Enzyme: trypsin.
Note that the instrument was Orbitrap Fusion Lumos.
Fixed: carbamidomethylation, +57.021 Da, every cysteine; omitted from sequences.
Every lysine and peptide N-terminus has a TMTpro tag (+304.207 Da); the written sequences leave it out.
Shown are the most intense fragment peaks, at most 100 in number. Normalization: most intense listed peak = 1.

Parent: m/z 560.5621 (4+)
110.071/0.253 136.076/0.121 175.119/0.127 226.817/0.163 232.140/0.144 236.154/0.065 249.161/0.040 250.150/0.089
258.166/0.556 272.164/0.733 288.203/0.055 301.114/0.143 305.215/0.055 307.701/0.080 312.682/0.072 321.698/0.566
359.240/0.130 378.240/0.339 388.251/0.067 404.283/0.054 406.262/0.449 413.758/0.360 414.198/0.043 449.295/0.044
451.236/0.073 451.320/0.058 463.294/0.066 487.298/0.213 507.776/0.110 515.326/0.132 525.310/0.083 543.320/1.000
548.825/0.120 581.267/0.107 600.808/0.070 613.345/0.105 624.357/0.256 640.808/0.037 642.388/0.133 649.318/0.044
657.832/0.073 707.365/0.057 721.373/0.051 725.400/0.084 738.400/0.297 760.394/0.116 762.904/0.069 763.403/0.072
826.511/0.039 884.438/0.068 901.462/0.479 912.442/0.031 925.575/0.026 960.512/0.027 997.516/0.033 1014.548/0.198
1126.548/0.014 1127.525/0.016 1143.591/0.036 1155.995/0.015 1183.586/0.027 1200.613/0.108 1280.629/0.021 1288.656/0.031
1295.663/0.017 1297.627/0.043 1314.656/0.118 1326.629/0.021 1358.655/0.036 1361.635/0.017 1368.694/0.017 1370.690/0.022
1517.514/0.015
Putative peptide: THVLAVNGEIYNHQALR
Probability: 99%
Alternatives: none
Mods: only the fixed ones | Chemical formula: C93[13C]7H160N28[15N]2O28 | Theoretical neutral mass: 2238.2194 Da | Error: -0.0 ppm | Intensity explained: 78%
Labelled peaks: 543.320 -> b2, 272.164 -> b2(2+), 321.698 -> b3(2+), 901.462 -> y7, 406.262 -> b1, 413.758 -> b5(2+), 378.240 -> b4(2+), 738.400 -> y6, 624.357 -> y5, 110.071 -> imm. H, 487.298 -> y4, 1014.548 -> y8, 301.114 -> internal NGE, 642.388 -> b3, 515.326 -> a2, 359.240 -> y3, 175.119 -> y1, 136.076 -> imm. Y, 548.825 -> b8(2+), 1314.656 -> y11, 507.776 -> y8(2+), 1200.613 -> y10, 613.345 -> b9(2+), 525.310 -> b2-H2O, 451.236 -> y7(2+), 657.832 -> y11(2+), 312.682 -> y5(2+), 600.808 -> y10(2+), 884.438 -> y7-NH3, 463.294 -> b6(2+), 707.365 -> y12(2+), 305.215 -> whole tag, 288.203 -> y2, 721.373 -> y6-NH3, 649.318 -> y11-NH3(2+), 414.198 -> internal NGEI, 1297.627 -> y11-NH3, 826.511 -> b5, 1143.591 -> y9, 997.516 -> y8-NH3, 1183.586 -> y10-NH3, 925.575 -> b6